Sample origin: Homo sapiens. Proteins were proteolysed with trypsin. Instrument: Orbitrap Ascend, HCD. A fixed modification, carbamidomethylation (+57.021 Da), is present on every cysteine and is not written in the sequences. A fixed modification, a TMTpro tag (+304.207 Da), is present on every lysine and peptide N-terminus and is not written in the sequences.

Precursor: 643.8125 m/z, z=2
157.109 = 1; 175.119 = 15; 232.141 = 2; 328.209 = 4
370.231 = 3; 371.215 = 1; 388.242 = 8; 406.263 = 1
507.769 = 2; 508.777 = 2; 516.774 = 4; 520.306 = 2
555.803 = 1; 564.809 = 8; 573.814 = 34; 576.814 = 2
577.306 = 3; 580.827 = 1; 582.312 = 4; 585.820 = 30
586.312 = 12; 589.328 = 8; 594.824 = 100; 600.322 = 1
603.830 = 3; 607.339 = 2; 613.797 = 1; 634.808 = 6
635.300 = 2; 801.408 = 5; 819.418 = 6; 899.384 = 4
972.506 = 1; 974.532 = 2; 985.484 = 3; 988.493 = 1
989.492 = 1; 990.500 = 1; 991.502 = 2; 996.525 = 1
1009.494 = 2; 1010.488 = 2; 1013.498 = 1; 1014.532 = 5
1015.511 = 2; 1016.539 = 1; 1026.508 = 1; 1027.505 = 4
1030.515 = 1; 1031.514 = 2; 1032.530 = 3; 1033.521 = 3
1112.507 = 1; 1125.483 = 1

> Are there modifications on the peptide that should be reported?
Yes. Modification list: phosphorylation on S3.

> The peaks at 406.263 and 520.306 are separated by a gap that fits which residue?
Subtraction gives 114.043, which matches the residue mass of asparagine (N) (114.043).

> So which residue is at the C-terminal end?
That is arginine (R).

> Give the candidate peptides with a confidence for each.
TNS(+79.97)PDGRR
Estimated confidence: very high

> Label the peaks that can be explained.
mz,ion
175.119,y1
388.242,y3
600.322,y5
406.263,b1
520.306,b2
899.384,b5
1112.507,b7
157.109,y1-H2O
370.231,y3-H2O
371.215,y3-NH3
582.312,y5-H2O
589.328,b3-H3PO4
801.408,b5-H3PO4
1014.532,b7-H3PO4
507.769,b7-H3PO4^2
594.824,p-H3PO4^2
634.808,p-H2O^2
635.300,p-NH3^2